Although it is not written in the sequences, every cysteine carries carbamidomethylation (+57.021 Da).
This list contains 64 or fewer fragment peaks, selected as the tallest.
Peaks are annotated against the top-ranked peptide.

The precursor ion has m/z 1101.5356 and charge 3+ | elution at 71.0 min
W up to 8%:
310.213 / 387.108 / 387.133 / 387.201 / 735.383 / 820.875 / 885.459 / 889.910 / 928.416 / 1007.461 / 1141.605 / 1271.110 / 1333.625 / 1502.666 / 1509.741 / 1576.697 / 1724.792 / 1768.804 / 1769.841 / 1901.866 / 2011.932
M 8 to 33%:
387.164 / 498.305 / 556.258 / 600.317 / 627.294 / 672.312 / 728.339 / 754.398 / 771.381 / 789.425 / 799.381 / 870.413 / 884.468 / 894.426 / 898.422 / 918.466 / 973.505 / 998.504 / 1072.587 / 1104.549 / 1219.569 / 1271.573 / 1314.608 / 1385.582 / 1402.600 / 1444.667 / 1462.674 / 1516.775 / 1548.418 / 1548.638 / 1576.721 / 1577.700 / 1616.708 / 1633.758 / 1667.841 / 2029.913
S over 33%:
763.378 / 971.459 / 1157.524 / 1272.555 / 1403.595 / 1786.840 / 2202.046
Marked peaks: y4 at 498.31, y7 at 789.43, y8 at 918.47, y9 at 1104.55, y10 at 1219.57, y11 at 1333.63, y13 at 1576.70, y15 at 1786.84, y16 at 1901.87, b5 at 600.32, b6 at 763.38, b8 at 973.51, b9 at 1072.59, b13 at 1516.78, y12-NH3 at 1444.67, y15-H2O at 1768.80, y15-NH3 at 1769.84, y17-NH3 2+ at 1007.46, b10-H2O at 1141.61, b25-H2O 2+ at 1462.67, a6 at 735.38, PIV internal at 310.21, y13 isotope at 1577.70
Interpretation: KWVDAYPIVSIEDPLDQNDWEGYAHITK
Match confidence: 90%
Modified residues: none | Molecular formula: C152H220N36O47 | Precursor mass error: -2.5 ppm | Explained intensity: 38% | Backbone bonds with an ion: 13 of 27 | Residues the ladder does not order: K1-A5, P7-I8, S10-E12, P14-L15, D16-Q17, G22-A24, H25-K28

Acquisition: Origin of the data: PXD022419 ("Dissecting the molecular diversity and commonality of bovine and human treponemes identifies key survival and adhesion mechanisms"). Recorded for this sample: organism: Treponema phagedenis; material: cell pellet. Enzymatic digestion was performed using trypsin. Measured on Q Exactive.